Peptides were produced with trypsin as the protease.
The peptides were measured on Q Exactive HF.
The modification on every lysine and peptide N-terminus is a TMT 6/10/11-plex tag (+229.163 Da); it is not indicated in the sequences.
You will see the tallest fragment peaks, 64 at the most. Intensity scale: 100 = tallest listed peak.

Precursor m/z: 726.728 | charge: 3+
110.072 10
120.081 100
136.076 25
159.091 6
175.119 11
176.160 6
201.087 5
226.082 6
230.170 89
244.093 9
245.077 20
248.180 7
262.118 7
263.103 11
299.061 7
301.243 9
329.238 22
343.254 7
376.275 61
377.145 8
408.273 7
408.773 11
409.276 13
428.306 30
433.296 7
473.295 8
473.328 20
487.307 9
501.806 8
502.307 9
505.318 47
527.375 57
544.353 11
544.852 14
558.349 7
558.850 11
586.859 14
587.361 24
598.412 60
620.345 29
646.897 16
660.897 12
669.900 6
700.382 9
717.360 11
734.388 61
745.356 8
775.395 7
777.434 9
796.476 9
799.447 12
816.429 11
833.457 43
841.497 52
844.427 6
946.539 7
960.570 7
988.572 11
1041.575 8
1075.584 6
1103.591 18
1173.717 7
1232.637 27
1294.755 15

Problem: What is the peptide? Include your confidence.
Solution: VVVAENFDEIVNDEK
Conf.: secure, 99%
Other contenders: -

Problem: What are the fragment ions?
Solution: immonium F 120.08 | AE internal 201.09 | EN-H2O internal 226.08 | tag ion 230.17 | EN internal 244.09 | DE internal 245.08 | NF internal 262.12 | FD internal 263.10 | a1 301.24 | b1 329.24 | y1 376.28 | NFD internal 377.15 | b2 428.31 | y2-H2O 487.31 | y2 505.32 | b3 527.38 | b4 598.41 | y3 620.35 | y4-NH3 717.36 | y4 734.39 | y5-NH3 816.43 | y5 833.46 | b6 841.50 | y6 946.54 | a7 960.57 | b7 988.57 | y7 1075.58 | b8 1103.59 | b9 1232.64

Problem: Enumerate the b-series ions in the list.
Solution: b1, b2, b3, b4, b6, b7, b8 and b9.

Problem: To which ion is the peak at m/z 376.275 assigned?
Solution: The m/z 376.275 peak is y1, meaning the last residue (K), charge 1+.